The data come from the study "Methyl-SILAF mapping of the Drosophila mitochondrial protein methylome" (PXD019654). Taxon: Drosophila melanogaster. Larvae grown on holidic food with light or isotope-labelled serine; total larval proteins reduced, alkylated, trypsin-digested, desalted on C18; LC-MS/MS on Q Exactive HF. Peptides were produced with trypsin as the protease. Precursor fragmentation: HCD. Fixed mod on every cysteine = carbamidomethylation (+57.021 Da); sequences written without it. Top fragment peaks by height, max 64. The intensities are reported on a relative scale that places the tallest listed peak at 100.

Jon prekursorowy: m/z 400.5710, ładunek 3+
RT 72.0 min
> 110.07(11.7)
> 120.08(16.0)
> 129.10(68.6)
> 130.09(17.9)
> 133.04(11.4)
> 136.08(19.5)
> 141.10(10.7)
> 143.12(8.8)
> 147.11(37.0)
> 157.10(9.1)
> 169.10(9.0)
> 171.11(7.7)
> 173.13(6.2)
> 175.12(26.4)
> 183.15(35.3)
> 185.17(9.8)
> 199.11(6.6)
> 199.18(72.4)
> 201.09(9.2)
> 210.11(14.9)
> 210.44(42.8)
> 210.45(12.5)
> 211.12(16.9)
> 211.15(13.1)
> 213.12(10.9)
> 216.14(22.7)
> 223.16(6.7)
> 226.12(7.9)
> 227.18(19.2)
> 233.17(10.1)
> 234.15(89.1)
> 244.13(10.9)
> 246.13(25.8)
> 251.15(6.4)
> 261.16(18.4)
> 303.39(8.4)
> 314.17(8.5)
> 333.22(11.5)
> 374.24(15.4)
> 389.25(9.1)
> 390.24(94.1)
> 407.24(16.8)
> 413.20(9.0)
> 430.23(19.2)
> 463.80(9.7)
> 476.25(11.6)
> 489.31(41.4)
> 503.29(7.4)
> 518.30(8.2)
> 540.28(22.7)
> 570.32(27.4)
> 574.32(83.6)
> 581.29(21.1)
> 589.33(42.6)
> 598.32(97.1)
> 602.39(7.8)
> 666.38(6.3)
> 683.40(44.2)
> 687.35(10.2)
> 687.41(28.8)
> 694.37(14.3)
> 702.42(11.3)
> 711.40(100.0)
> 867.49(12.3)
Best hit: CIRPALVGVSK
Conf.: very high
PTMs: only the fixed ones
Elemental formula: C52H94N16O14S
Mass error: +4.6 ppm
Observed mass: 1198.691 Da
Residues whose order the peaks leave open: C1-I2, P4-A5
Ion assignments: 147.11 (y1), 234.15 (y2), 333.22 (y3), 390.24 (y4), 489.31 (y5), 602.39 (y6), 463.80 (y9++), 430.23 (b3), 598.32 (b5), 711.40 (b6), 867.49 (b8), 129.10 (y1-H2O), 130.09 (y1-NH3), 216.14 (y2-H2O), 413.20 (b3-NH3), 581.29 (b5-NH3), 694.37 (b6-NH3), 518.30 (b10-H2O++), 133.04 (a1), 246.13 (a2), 570.32 (a5), 683.40 (a6), 141.10 (int PA-CO), 157.10 (int VG), 169.10 (int PA), 226.12 (int GVS-H2O), 244.13 (int GVS)